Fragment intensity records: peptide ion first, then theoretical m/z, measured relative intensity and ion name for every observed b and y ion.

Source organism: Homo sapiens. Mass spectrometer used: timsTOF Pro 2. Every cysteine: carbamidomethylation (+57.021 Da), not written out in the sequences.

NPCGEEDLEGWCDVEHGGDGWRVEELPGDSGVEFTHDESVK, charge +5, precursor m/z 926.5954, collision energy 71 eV
(212.103,0.25) (b2)
(246.181,0.32) (y2)
(333.213,0.48) (y3)
(357.674,0.31) (y6(2+))
(372.134,0.31) (b3)
(408.198,0.92) (y7(2+))
(429.155,0.27) (b4)
(462.256,0.33) (y4)
(481.733,0.26) (y8(2+))
(546.254,0.09) (y9(2+))
(558.198,0.35) (b5)
(577.283,0.21) (y5)
(595.788,0.27) (y10(2+))
(624.299,0.42) (y11(2+))
(667.815,0.45) (y12(2+))
(687.240,0.30) (b6)
(714.342,0.76) (y6)
(725.328,0.30) (y13(2+))
(802.267,0.26) (b7)
(802.365,0.20) (y15(2+))
(815.389,0.45) (y7)
(858.907,0.34) (y16(2+))
(915.351,0.05) (b8)
(962.458,0.54) (y8)
(1044.394,0.18) (b9)
(1091.500,1.00) (y9)
(1101.415,0.05) (b10)
(1115.535,0.39) (y20(2+))
(1190.569,0.27) (y10)
(1208.574,0.29) (y21(2+))
(1323.109,0.28) (y24(2+))
(1328.035,0.32) (b23(2+))
(1334.622,0.15) (y12)
(1351.620,0.28) (y25(2+))
(1449.649,0.17) (y13)
(1457.077,0.17) (b25(2+))
(1484.671,0.05) (y27(2+))
(1506.671,0.05) (y14)
(1562.552,0.21) (b13)
(1590.656,0.25) (b28(2+))
(1603.724,0.06) (y15)
(1716.807,0.26) (y16)
(1790.663,0.30) (b15)

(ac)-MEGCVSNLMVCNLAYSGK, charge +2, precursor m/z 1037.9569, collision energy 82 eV
(174.058,0.35) (b1)
(204.134,0.43) (y2)
(291.166,1.00) (y3)
(303.101,0.93) (b2)
(360.122,0.62) (b3)
(454.230,0.61) (y4)
(520.153,0.42) (b4)
(525.267,0.20) (y5)
(619.221,0.57) (b5)
(638.351,0.34) (y6)
(706.253,0.26) (b6)
(752.394,0.49) (y7)
(820.296,0.19) (b7)
(912.424,0.68) (y8)
(933.380,0.85) (b8)
(1011.493,0.54) (y9)
(1064.421,0.30) (b9)
(1142.533,0.66) (y10)
(1163.489,0.05) (b10)
(1255.617,0.41) (y11)
(1369.660,0.65) (y12)
(1456.692,0.63) (y13)
(1550.647,0.11) (b13)
(1555.761,0.19) (y14)
(1715.791,0.10) (y15)
(1772.813,0.09) (y16)
(1901.855,0.27) (y17)

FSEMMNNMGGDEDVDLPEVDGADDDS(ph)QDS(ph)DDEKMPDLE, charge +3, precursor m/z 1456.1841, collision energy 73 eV
(235.108,0.25) (b2)
(261.145,0.64) (y2)
(364.150,0.43) (b3)
(376.171,0.29) (y3)
(473.224,1.00) (y4)
(495.191,0.19) (b4)
(546.232,0.03) (y9(2+))
(604.265,0.26) (y5)
(626.231,0.18) (b5)
(687.244,0.24) (y11(2+))
(732.360,0.23) (y6)
(740.274,0.16) (b6)
(751.274,0.05) (y12(2+))
(854.317,0.16) (b7)
(861.402,0.29) (y7)
(949.800,0.09) (y15(2+))
(976.429,0.10) (y8)
(985.358,0.33) (b8)
(1007.313,0.29) (y16(2+))
(1042.379,0.11) (b9)
(1042.832,0.24) (y17(2+))
(1071.343,0.15) (y18(2+))
(1091.456,0.03) (y9)
(1099.401,0.10) (b10)
(1128.856,0.31) (y19(2+))
(1178.390,0.32) (y20(2+))
(1214.427,0.31) (b11)
(1242.911,0.21) (y21(2+))
(1258.454,0.14) (y10)
(1291.438,0.42) (y22(2+))
(1343.470,0.16) (b12)
(1347.980,0.15) (y23(2+))
(1373.481,0.07) (y11)
(1405.493,0.19) (y24(2+))
(1455.028,0.07) (y25(2+))
(1458.497,0.03) (b13)
(1512.541,0.18) (y26(2+))
(1557.565,0.32) (b14)
(1577.062,0.18) (y27(2+))
(1634.576,0.16) (y28(2+))
(1668.538,0.34) (y13)
(1672.592,0.04) (b15)
(1691.597,0.12) (y30(2+))
(1757.118,0.17) (y31(2+))
(1783.565,0.15) (y14)
(1785.676,0.25) (b16)
(1871.161,0.23) (y33(2+))
(1882.729,0.03) (b17)
(1898.592,0.11) (y15)
(1947.664,0.18) (b34(2+))
(1996.190,0.10) (b35(2+))

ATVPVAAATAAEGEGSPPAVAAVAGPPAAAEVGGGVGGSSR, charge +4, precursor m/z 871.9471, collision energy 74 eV
(684.847,1.00) (y16(2+))
(733.359,0.67) (y9)
(832.427,0.11) (y10)
(1174.581,0.47) (y14)
(1425.708,0.29) (y17)
(1496.745,0.22) (y18)
(1666.851,0.45) (y20)

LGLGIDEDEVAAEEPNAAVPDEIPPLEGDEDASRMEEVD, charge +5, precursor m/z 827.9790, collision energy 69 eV
(233.113,0.34) (y2)
(284.197,0.17) (b3)
(341.218,0.50) (b4)
(454.302,0.53) (b5)
(569.329,0.57) (b6)
(622.239,0.36) (y5)
(698.372,0.37) (b7)
(778.340,0.53) (y6)
(797.831,0.35) (y14(2+))
(813.399,0.46) (b8)
(846.357,0.07) (y15(2+))
(865.372,0.33) (y7)
(894.883,0.50) (y16(2+))
(936.409,0.40) (y8)
(942.441,0.46) (b9)
(1041.510,0.45) (b10)
(1051.436,0.15) (y9)
(1112.547,1.00) (b11)
(1183.584,0.16) (b12)
(1295.506,0.33) (y11)
(1312.627,0.22) (b13)
(1352.527,0.18) (y12)
(1441.669,0.44) (b14)
(1481.570,0.36) (y13)
(1512.667,0.39) (y28(2+))
(1594.654,0.31) (y14)
(1691.707,0.74) (y15)
(1723.802,0.34) (b17)
(1788.759,0.32) (y16)

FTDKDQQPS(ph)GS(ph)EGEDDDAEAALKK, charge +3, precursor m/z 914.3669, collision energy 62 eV
(249.123,0.47) (b2)
(275.208,1.00) (y2)
(364.150,0.51) (b3)
(388.292,0.43) (y3)
(432.198,0.33) (b7(2+))
(459.329,0.49) (y4)
(492.245,0.23) (b4)
(530.366,0.29) (y5)
(538.267,0.29) (y10(2+))
(602.788,0.26) (y11(2+))
(607.272,0.46) (b5)
(631.299,0.27) (y12(2+))
(659.409,0.42) (y6)
(695.820,0.41) (y13(2+))
(730.446,0.46) (y7)
(735.331,0.52) (b6)
(769.266,0.17) (b13(2+))
(807.830,0.36) (y15(2+))
(833.787,0.23) (b14(2+))
(845.473,0.51) (y8)
(863.389,0.78) (b7)
(939.856,0.23) (y17(2+))
(960.500,0.43) (y9)
(1006.328,0.12) (b17(2+))
(1075.527,0.20) (y10)
(1204.569,0.18) (y11)
(1261.591,0.13) (y12)
(1351.460,0.17) (b11)
(1390.633,0.17) (y13)
(1557.632,0.10) (y14)

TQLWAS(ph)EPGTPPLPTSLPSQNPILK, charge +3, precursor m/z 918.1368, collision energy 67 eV
(230.114,0.58) (b2)
(260.197,0.25) (y2)
(343.198,0.57) (b3)
(373.281,0.19) (y3)
(448.764,0.26) (y8(2+))
(470.334,0.54) (y4)
(505.306,0.26) (y9(2+))
(529.277,0.39) (b4)
(584.377,0.39) (y5)
(600.314,0.25) (b5)
(647.872,0.72) (y12(2+))
(704.414,0.16) (y13(2+))
(712.435,0.25) (y6)
(799.467,0.13) (y7)
(801.467,0.60) (y15(2+))
(880.501,0.07) (y17(2+))
(896.520,1.00) (y8)
(929.028,0.17) (y18(2+))
(1009.604,0.27) (y9)
(1096.636,0.12) (y10)
(1151.477,0.14) (b10)
(1197.684,0.15) (y11)
(1294.737,0.27) (y12)
(1407.821,0.09) (y13)
(1458.667,0.20) (b13)
(1504.873,0.06) (y14)
(1601.926,0.03) (y15)

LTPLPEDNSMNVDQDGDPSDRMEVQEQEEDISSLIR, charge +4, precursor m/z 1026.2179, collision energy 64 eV
(215.139,0.12) (b2)
(288.203,0.04) (y2)
(312.192,0.21) (b3)
(401.287,0.36) (y3)
(425.276,0.86) (b4)
(488.319,0.94) (y4)
(531.277,0.33) (y9(2+))
(575.351,1.00) (y5)
(595.307,0.40) (y10(2+))
(651.371,0.20) (b6)
(659.828,0.34) (y11(2+))
(688.435,0.79) (y6)
(723.857,0.39) (y12(2+))
(766.398,0.26) (b7)
(773.391,0.33) (y13(2+))
(803.462,0.47) (y7)
(880.441,0.24) (b8)
(932.505,0.53) (y8)
(967.473,0.34) (b9)
(981.483,0.35) (y16(2+))
(1038.997,0.47) (y17(2+))
(1061.547,0.24) (y9)
(1082.513,0.25) (y18(2+))
(1098.514,0.30) (b10)
(1131.039,0.30) (y19(2+))
(1188.553,0.25) (y20(2+))
(1189.606,0.27) (y10)
(1212.557,0.24) (b11)
(1217.064,0.67) (y21(2+))
(1274.577,0.68) (y22(2+))
(1279.045,0.25) (b23(2+))
(1311.625,0.26) (b12)
(1318.649,0.37) (y11)
(1328.579,0.26) (b24(2+))
(1338.606,0.25) (y23(2+))
(1392.608,0.13) (b25(2+))
(1396.120,0.30) (y24(2+))
(1426.652,0.21) (b13)
(1445.654,0.05) (y25(2+))
(1446.707,0.25) (y12)
(1457.129,0.22) (b26(2+))
(1502.675,0.19) (y26(2+))
(1521.159,0.12) (b27(2+))
(1545.776,0.17) (y13)
(1669.737,0.19) (b15)
(1707.715,0.20) (b30(2+))
(1839.294,0.25) (y32(2+))
(1841.786,0.04) (b17)

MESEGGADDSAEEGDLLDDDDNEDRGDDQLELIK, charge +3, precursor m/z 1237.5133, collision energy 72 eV
(260.197,0.27) (y2)
(261.090,1.00) (b2)
(348.122,0.17) (b3)
(373.281,0.52) (y3)
(477.165,0.25) (b4)
(502.324,0.25) (y4)
(534.186,0.23) (b5)
(591.208,0.37) (b6)
(593.825,0.33) (y10(2+))
(615.408,0.49) (y5)
(651.338,0.35) (y11(2+))
(662.245,0.37) (b7)
(743.466,0.27) (y6)
(772.881,0.46) (y13(2+))
(777.272,0.38) (b8)
(830.395,0.28) (y14(2+))
(858.493,0.19) (y7)
(887.908,0.33) (y15(2+))
(892.299,0.32) (b9)
(945.422,0.27) (y16(2+))
(973.520,0.30) (y8)
(979.331,0.21) (b10)
(1002.935,0.31) (y17(2+))
(1030.542,0.13) (y9)
(1050.368,0.21) (b11)
(1059.477,0.44) (y18(2+))
(1116.019,0.32) (y19(2+))
(1179.411,0.14) (b12)
(1186.643,0.20) (y10)
(1202.043,0.07) (y21(2+))
(1266.565,0.17) (y22(2+))
(1301.670,0.23) (y11)
(1308.453,0.05) (b13)
(1331.086,0.23) (y23(2+))
(1365.475,0.21) (b14)
(1366.604,0.38) (y24(2+))
(1410.120,0.48) (y25(2+))
(1467.634,0.14) (y26(2+))
(1480.502,0.16) (b15)
(1484.537,0.20) (b28(2+))
(1525.147,0.48) (y27(2+))
(1544.755,0.21) (y13)
(1560.666,0.44) (y28(2+))
(1589.177,0.22) (y29(2+))
(1617.688,0.60) (y30(2+))
(1669.630,0.24) (b31(2+))
(1682.209,0.19) (y31(2+))
(1706.670,0.17) (b17)
(1725.725,0.28) (y32(2+))
(1726.172,0.06) (b32(2+))
(1774.809,0.21) (y15)
(1782.714,0.17) (b33(2+))
(1821.697,0.12) (b18)
(1889.836,0.19) (y16)